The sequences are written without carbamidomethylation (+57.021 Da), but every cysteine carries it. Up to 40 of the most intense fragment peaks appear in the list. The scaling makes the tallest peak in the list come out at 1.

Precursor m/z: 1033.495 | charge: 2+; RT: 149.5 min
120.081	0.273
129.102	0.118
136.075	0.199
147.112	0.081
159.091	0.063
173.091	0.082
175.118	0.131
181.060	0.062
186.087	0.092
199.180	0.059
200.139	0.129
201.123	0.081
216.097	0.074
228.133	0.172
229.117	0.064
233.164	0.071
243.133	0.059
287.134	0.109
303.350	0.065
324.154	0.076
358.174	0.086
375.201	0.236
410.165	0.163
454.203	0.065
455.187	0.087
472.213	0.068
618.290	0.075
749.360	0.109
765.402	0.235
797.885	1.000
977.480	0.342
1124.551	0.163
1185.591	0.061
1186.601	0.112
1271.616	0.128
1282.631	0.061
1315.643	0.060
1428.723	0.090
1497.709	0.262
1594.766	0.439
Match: TANANPPEFFPDWSFGLR
How sure: 99%
Modifications: none; Monoisotopic mass: 2064.9694 Da; Backbone bonds with an ion: 10 of 17; Observed mass: 2064.975 Da
Ion assignments: immonium F at 120.08, immonium W at 159.09, b2 at 173.09, y1 at 175.12, internal AN at 186.09, b3 at 287.13, internal PPE at 324.15, b4 at 358.17, b5-H2O at 454.20, b5-NH3 at 455.19, b5 at 472.21, internal PPEFF at 618.29, y12++ at 749.36, y6 at 765.40, y13++ at 797.89, y8 at 977.48, y9 at 1124.55, y10 at 1271.62, y12 at 1497.71, y13 at 1594.77

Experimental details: Recorded for this sample: organism: microbial mat metagenome (Epsilon- and Gammaproteobacteria); material: filamentous microbial biofilm; setting: shallow-water marine gas vent, about 3 m depth; extract: total protein, Laemmli buffer and urea, in-gel trypsin digest; method: label-free nanoLC-MS/MS, C18, Q Exactive HF, data-dependent acquisition. Proteins were digested with trypsin.